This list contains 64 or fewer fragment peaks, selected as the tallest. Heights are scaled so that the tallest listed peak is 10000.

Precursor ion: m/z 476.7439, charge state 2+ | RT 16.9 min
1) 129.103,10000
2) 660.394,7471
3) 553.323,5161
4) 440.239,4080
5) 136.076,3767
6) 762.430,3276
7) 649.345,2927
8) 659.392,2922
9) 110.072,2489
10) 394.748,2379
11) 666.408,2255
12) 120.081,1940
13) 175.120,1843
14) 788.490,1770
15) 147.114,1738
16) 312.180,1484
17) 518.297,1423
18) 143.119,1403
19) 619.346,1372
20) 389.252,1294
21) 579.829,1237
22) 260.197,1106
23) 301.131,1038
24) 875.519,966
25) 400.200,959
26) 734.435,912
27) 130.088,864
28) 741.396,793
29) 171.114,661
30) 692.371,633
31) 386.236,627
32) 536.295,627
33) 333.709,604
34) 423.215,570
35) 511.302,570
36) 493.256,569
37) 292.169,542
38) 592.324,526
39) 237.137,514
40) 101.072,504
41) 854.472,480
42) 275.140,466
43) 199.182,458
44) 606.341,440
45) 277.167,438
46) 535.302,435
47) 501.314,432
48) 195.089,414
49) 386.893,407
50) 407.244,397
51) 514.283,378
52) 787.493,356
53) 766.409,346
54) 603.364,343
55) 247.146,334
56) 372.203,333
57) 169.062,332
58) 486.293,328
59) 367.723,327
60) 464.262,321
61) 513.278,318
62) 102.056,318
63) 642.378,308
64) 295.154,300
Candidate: EGFTETLR (high)
Mods: none | Chemical formula: C41H65N11O15 | Calculated monoisotopic mass: 951.4662 Da | Error: +7.4 ppm | Explained intensity: 10%
Identified fragments: y1 at 175.120 | y3 at 389.252 | y4 at 518.297 | y5 at 619.346 | y6 at 766.409 | b2-H2O at 169.062 | a1 at 102.056 | immonium F at 120.081

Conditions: The sample was taken from Acididesulfobacillus acetoxydans. For digestion, trypsin was used. Which instrument and fragmentation? Orbitrap Exploris 480 and HCD.